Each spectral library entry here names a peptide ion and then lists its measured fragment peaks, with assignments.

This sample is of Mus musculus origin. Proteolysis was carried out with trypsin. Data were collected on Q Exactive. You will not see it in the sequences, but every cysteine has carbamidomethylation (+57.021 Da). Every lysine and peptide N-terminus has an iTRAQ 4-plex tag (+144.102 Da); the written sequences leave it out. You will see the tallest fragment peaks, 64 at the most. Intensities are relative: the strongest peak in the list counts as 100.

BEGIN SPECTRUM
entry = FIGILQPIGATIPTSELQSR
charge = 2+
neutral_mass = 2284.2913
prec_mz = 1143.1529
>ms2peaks
102.346 (rel. 2)
110.363 (rel. 2)
128.581 (rel. 3)
131.118 (rel. 3)
134.529 (rel. 3)
140.097 (rel. 3)
145.107 (rel. 16)
145.114 (rel. 7)
158.092 (rel. 5) = y1-NH3
158.100 (rel. 3)
171.662 (rel. 3)
175.119 (rel. 12) = y1
183.149 (rel. 6)
199.107 (rel. 4) = internal PT
218.497 (rel. 3)
242.149 (rel. 4) = internal LQ
245.123 (rel. 4) = y2-NH3
262.038 (rel. 3)
264.183 (rel. 11) = a1
268.166 (rel. 4) = internal PIG
270.765 (rel. 4)
292.178 (rel. 24) = b1
325.186 (rel. 6)
373.183 (rel. 4) = y3-NH3
377.135 (rel. 4)
389.233 (rel. 4)
393.966 (rel. 4)
405.262 (rel. 10) = b2
406.222 (rel. 5)
415.182 (rel. 8) = internal PTSE
422.240 (rel. 7)
462.283 (rel. 100) = b3
474.902 (rel. 4)
480.016 (rel. 4)
488.304 (rel. 9)
503.293 (rel. 12) = y4
532.282 (rel. 4)
547.373 (rel. 18) = a4
575.367 (rel. 51) = b4
587.371 (rel. 10)
592.358 (rel. 4)
688.451 (rel. 10) = b5
816.518 (rel. 5)
899.454 (rel. 4) = y8-H2O
900.441 (rel. 7) = y8-NH3
917.468 (rel. 16) = y8
1031.558 (rel. 6)
1131.593 (rel. 7) = y10
1202.629 (rel. 6) = y11
1259.657 (rel. 11) = y12
1307.895 (rel. 4)
1372.740 (rel. 5) = y13
1469.796 (rel. 33) = y14
1710.948 (rel. 5) = y16
1824.584 (rel. 4)
END SPECTRUM
Confidence: 99%

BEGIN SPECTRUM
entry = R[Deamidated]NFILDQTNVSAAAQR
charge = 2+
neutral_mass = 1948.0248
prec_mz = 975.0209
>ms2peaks
145.108 (rel. 21) = tag ion
162.135 (rel. 46)
175.119 (rel. 46) = y1
228.183 (rel. 11)
259.188 (rel. 41)
262.118 (rel. 8) = internal NF
285.168 (rel. 12) = y2-H2O
286.151 (rel. 11) = y2-NH3
291.215 (rel. 100)
301.199 (rel. 8)
302.195 (rel. 36) = b1
303.177 (rel. 9) = y2
343.143 (rel. 27)
371.138 (rel. 58)
373.233 (rel. 10)
374.214 (rel. 11) = y3
399.211 (rel. 23) = b2-NH3
402.247 (rel. 20)
415.245 (rel. 14)
416.237 (rel. 26) = b2
420.258 (rel. 48)
445.251 (rel. 13) = y4
456.227 (rel. 12)
458.286 (rel. 10)
484.223 (rel. 22)
485.226 (rel. 25)
486.280 (rel. 33)
491.295 (rel. 58)
518.285 (rel. 48)
520.301 (rel. 18)
535.311 (rel. 33) = a3
546.281 (rel. 52) = b3-NH3
555.302 (rel. 20)
563.306 (rel. 50) = b3
603.321 (rel. 22) = y6
604.380 (rel. 12)
605.383 (rel. 25)
618.315 (rel. 22)
631.370 (rel. 9)
633.383 (rel. 12)
646.310 (rel. 39)
648.396 (rel. 9) = a4
654.368 (rel. 12)
659.365 (rel. 15) = b4-NH3
676.393 (rel. 15) = b4
678.331 (rel. 9)
702.391 (rel. 14) = y7
717.384 (rel. 13) = b11^2+
718.464 (rel. 9)
745.380 (rel. 25)
816.435 (rel. 16) = y8
858.464 (rel. 12)
917.478 (rel. 19) = y9
948.521 (rel. 8)
957.507 (rel. 18)
958.497 (rel. 11)
1027.523 (rel. 11) = y10-H2O
1028.517 (rel. 24) = y10-NH3
1045.539 (rel. 77) = y10
1160.567 (rel. 41) = y11
1273.650 (rel. 46) = y12
1386.732 (rel. 17) = y13
1533.804 (rel. 9) = y14
1647.847 (rel. 10) = y15
END SPECTRUM
Confidence: 90%

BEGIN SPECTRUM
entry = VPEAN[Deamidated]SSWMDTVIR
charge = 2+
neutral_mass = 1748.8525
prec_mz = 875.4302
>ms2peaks
101.071 (rel. 6)
110.071 (rel. 13)
120.081 (rel. 11)
133.043 (rel. 7)
136.076 (rel. 13)
141.102 (rel. 17)
143.109 (rel. 5)
145.108 (rel. 100) = tag ion
145.114 (rel. 17)
158.092 (rel. 7) = y1-NH3
159.091 (rel. 17) = Imm-W
163.120 (rel. 6)
169.097 (rel. 41)
173.128 (rel. 6) = internal TV-CO
175.119 (rel. 55) = y1
185.092 (rel. 7)
186.124 (rel. 16)
199.107 (rel. 26) = internal PE-CO
201.123 (rel. 7) = internal TV
211.144 (rel. 7)
216.182 (rel. 38) = a1
227.102 (rel. 37) = internal PE
244.177 (rel. 24) = b1
256.129 (rel. 7)
258.193 (rel. 7)
268.165 (rel. 7)
271.176 (rel. 15) = y2-NH3
274.120 (rel. 6) = internal SW
288.203 (rel. 7) = y2
291.214 (rel. 41)
296.124 (rel. 11)
297.155 (rel. 58)
298.139 (rel. 22) = internal PEA
314.133 (rel. 7)
366.176 (rel. 8)
367.161 (rel. 6)
384.188 (rel. 6)
387.270 (rel. 8) = y3
397.208 (rel. 14)
404.299 (rel. 49)
413.166 (rel. 16) = internal PEAN[Deamidated]
444.292 (rel. 8)
470.273 (rel. 8) = b3
488.319 (rel. 99) = y4
519.330 (rel. 8)
590.364 (rel. 13)
603.345 (rel. 12) = y5
734.385 (rel. 10) = y6
800.500 (rel. 30)
920.469 (rel. 10) = y7
968.590 (rel. 22)
969.593 (rel. 31)
1007.500 (rel. 14) = y8
1076.516 (rel. 9) = y9-H2O
1094.529 (rel. 97) = y9
1163.549 (rel. 6)
1192.535 (rel. 8) = y10-NH3
1209.555 (rel. 24) = y10
1236.745 (rel. 8)
1280.593 (rel. 25) = y11
1409.627 (rel. 7) = y12
1488.677 (rel. 7) = y13-H2O
1506.689 (rel. 53) = y13
1605.764 (rel. 8)
END SPECTRUM
Confidence: 99%

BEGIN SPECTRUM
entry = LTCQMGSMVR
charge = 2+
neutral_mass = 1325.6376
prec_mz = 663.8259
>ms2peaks
104.053 (rel. 5) = Imm-M
110.071 (rel. 3)
142.097 (rel. 3)
145.108 (rel. 45) = tag ion
158.092 (rel. 6) = y1-NH3
175.119 (rel. 45) = y1
203.122 (rel. 3)
230.198 (rel. 15) = a1
257.161 (rel. 10) = y2-NH3
258.091 (rel. 5) = internal MGS-H2O
258.193 (rel. 17) = b1
262.085 (rel. 3) = internal TC
274.187 (rel. 5) = y2
276.101 (rel. 4) = internal MGS
289.096 (rel. 8) = internal CQ
291.215 (rel. 7)
308.705 (rel. 2)
341.230 (rel. 2) = b2-H2O
348.237 (rel. 3)
359.205 (rel. 3)
359.241 (rel. 6) = b2
375.170 (rel. 4) = internal GSMV
387.132 (rel. 3)
388.202 (rel. 3) = y3-NH3
390.144 (rel. 6) = internal TCQ
402.247 (rel. 2)
405.228 (rel. 4) = y3
410.251 (rel. 3)
420.136 (rel. 3) = internal CQM
428.263 (rel. 5)
429.768 (rel. 3)
432.256 (rel. 5)
491.277 (rel. 5) = a3
492.258 (rel. 4) = y4
519.272 (rel. 8) = b3
532.255 (rel. 3) = y5-NH3
536.299 (rel. 7)
549.281 (rel. 23) = y5
556.321 (rel. 5)
619.335 (rel. 4) = a4
647.331 (rel. 23) = b4
654.820 (rel. 11) = p-H2O^2+
680.322 (rel. 25) = y6
778.371 (rel. 6) = b5
790.370 (rel. 3) = y7-H2O
791.355 (rel. 10) = y7-NH3
808.381 (rel. 23) = y7
835.392 (rel. 6) = b6
894.429 (rel. 3) = a7
904.414 (rel. 13) = b7-H2O
922.425 (rel. 11) = b7
951.387 (rel. 4) = y8-NH3
968.412 (rel. 37) = y8
978.453 (rel. 3)
1025.433 (rel. 10)
1035.453 (rel. 4) = b8-H2O
1051.448 (rel. 6) = y9-H2O
1052.438 (rel. 6) = y9-NH3
1069.459 (rel. 92) = y9
1082.545 (rel. 4)
1138.514 (rel. 5)
1164.530 (rel. 10)
1181.622 (rel. 4)
1182.541 (rel. 100)
END SPECTRUM
Confidence: 99%

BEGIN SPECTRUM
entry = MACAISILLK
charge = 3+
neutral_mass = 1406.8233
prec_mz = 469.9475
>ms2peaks
102.055 (rel. 12)
110.071 (rel. 40)
120.081 (rel. 42)
130.065 (rel. 7)
132.081 (rel. 12)
136.076 (rel. 22)
145.108 (rel. 31) = tag ion
146.096 (rel. 6)
154.048 (rel. 7)
158.093 (rel. 11)
159.092 (rel. 82)
173.128 (rel. 18)
175.119 (rel. 16)
177.635 (rel. 6)
187.086 (rel. 16)
199.180 (rel. 15)
201.123 (rel. 18)
213.160 (rel. 6)
227.176 (rel. 6)
228.052 (rel. 10)
232.141 (rel. 6)
244.108 (rel. 6)
258.194 (rel. 22)
259.155 (rel. 7)
271.177 (rel. 7)
276.149 (rel. 12) = b1
291.214 (rel. 100) = y1
296.093 (rel. 8)
327.215 (rel. 7)
335.671 (rel. 6)
347.188 (rel. 7) = b2
364.212 (rel. 6)
364.749 (rel. 16)
371.276 (rel. 23)
373.228 (rel. 12)
378.748 (rel. 20)
404.299 (rel. 92) = y2
416.209 (rel. 20)
438.283 (rel. 9)
443.201 (rel. 10)
445.254 (rel. 10)
452.264 (rel. 10)
461.213 (rel. 8)
479.220 (rel. 7) = a3
480.259 (rel. 18)
487.246 (rel. 26)
507.217 (rel. 37) = b3
517.383 (rel. 34) = y3
539.307 (rel. 6)
550.261 (rel. 10) = a4
560.280 (rel. 7)
578.254 (rel. 50) = b4
594.342 (rel. 8)
608.388 (rel. 16)
663.354 (rel. 7)
691.340 (rel. 21) = b5
708.370 (rel. 8)
709.370 (rel. 17)
717.501 (rel. 14) = y5
756.486 (rel. 8)
760.362 (rel. 39) = b6-H2O
778.373 (rel. 14) = b6
845.219 (rel. 7)
1114.181 (rel. 6)
END SPECTRUM
Confidence: 99%

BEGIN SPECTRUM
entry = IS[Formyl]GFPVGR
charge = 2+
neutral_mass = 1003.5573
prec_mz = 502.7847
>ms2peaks
102.055 (rel. 3)
110.071 (rel. 8)
112.087 (rel. 6) = Imm-R-NH3
120.081 (rel. 16) = Imm-F
136.076 (rel. 4)
145.108 (rel. 42) = tag ion
145.114 (rel. 7)
149.045 (rel. 5)
155.064 (rel. 3)
157.108 (rel. 3) = y1-H2O
158.092 (rel. 18) = y1-NH3
159.091 (rel. 3)
163.119 (rel. 15)
169.134 (rel. 22) = internal PV-CO
172.108 (rel. 8)
173.092 (rel. 3)
175.119 (rel. 48) = y1
197.129 (rel. 17) = internal PV
215.114 (rel. 11) = y2-NH3
230.198 (rel. 10) = a1
232.140 (rel. 9) = y2
240.134 (rel. 4)
254.150 (rel. 7) = internal PVG
258.193 (rel. 12) = b1
260.136 (rel. 7)
271.176 (rel. 9)
291.215 (rel. 21)
299.061 (rel. 8)
314.183 (rel. 5) = y3-NH3
320.124 (rel. 4) = internal S[Formyl]GF
331.209 (rel. 3) = y3
344.976 (rel. 4)
361.183 (rel. 7)
363.215 (rel. 4)
368.229 (rel. 12)
373.219 (rel. 4) = b2
384.237 (rel. 3)
387.204 (rel. 3)
389.179 (rel. 15)
399.165 (rel. 5)
402.246 (rel. 3) = a3
404.300 (rel. 3)
405.214 (rel. 5)
411.235 (rel. 38) = y4-NH3
417.177 (rel. 5) = internal S[Formyl]GFP
428.261 (rel. 39) = y4
430.241 (rel. 24) = b3
462.284 (rel. 4)
474.266 (rel. 3)
479.783 (rel. 8)
548.315 (rel. 3)
549.315 (rel. 46) = a4
575.331 (rel. 8) = y5
577.311 (rel. 62) = b4
632.352 (rel. 15) = y6
634.295 (rel. 5)
701.374 (rel. 15)
729.369 (rel. 18) = y7-H2O
747.378 (rel. 95) = y7
749.395 (rel. 3)
767.419 (rel. 4)
797.431 (rel. 4)
814.457 (rel. 100)
860.462 (rel. 81)
END SPECTRUM
Confidence: 90%